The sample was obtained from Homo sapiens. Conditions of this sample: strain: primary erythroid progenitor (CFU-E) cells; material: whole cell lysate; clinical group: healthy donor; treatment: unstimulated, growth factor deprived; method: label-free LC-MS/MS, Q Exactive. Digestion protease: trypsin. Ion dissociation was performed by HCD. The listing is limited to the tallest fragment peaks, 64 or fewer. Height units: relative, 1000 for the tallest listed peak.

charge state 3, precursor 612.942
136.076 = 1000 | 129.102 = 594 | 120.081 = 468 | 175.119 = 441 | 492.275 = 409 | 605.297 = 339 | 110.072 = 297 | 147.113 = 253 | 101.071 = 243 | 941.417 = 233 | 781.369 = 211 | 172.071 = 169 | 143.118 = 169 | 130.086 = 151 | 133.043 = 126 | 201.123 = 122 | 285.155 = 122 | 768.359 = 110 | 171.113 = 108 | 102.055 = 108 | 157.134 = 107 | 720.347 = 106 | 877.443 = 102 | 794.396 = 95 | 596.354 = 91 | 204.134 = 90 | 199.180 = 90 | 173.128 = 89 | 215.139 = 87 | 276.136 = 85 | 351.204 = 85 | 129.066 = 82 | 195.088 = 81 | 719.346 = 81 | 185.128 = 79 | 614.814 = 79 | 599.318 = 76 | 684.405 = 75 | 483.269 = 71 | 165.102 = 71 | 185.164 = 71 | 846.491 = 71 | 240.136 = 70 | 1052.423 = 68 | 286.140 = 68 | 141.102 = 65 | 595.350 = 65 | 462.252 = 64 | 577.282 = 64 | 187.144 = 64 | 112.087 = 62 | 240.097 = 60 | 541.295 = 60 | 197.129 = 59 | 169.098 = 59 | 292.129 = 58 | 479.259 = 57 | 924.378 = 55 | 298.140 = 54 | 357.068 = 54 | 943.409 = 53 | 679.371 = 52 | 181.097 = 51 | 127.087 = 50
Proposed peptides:
#1 KM(+15.99)ESLYQC(+57.02)GFDDTVK	firm
Formula: C78H121N19O28S2; Backbone bonds with an ion: 8 of 14; Species: Homo sapiens; Observed mass: 1835.804 Da
Annotated peaks: 147.113 is y(1)+, 462.252 is y(4)+, 577.282 is y(5)+, 781.369 is y(7)+, 941.417 is y(8)+, 276.136 is b(2)+, 605.297 is b(5)+, 768.359 is b(6)+, 129.102 is y(1)-H2O+, 130.086 is y(1)-NH3+, 924.378 is y(8)-NH3+, 1052.423 is y(9)-NH3+, 541.295 is b(5)-CH4SO+, 101.071 is imm(Q), 102.055 is imm(E), 120.081 is imm(F), 133.043 is imm(C(cam)), 136.076 is imm(Y)